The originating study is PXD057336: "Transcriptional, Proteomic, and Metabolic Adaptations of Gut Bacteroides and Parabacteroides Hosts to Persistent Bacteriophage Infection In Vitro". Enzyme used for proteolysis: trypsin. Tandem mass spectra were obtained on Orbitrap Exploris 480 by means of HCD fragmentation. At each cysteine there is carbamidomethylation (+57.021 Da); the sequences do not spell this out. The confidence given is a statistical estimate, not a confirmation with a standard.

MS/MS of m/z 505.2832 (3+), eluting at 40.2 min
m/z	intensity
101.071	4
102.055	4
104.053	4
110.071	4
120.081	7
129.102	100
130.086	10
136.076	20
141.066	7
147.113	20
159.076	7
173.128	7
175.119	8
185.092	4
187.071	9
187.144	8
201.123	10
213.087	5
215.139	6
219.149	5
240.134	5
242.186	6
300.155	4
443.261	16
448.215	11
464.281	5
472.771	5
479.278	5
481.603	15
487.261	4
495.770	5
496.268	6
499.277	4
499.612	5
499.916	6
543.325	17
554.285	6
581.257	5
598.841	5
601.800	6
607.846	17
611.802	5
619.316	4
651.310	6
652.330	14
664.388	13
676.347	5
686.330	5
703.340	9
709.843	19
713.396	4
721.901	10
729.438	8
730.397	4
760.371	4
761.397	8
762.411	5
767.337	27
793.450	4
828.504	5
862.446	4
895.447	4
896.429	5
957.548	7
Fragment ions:
immonium Q 101.071
immonium E 102.055
y1-H2O 129.102
y1-NH3 130.086
y1 147.113
a2 159.076
b2 187.071
b3 300.155
y11^3+ 443.261
y8^2+ 479.278
y12^3+ 481.603
prec-H2O^3+ 499.277
prec-NH3^3+ 499.612
y9^2+ 543.325
y10-H2O^2+ 598.841
y10^2+ 607.846
y11^2+ 664.388
b6 686.330
y12^2+ 721.901
y6 729.438
y7 828.504
y8 957.548
Best candidate: ADLEKEVALRNQK (tentative); or ADLEKEVAIRNQK (tentative)
These differ only by I and L, which have the same mass.
Precursor neutral mass: 1512.828 Da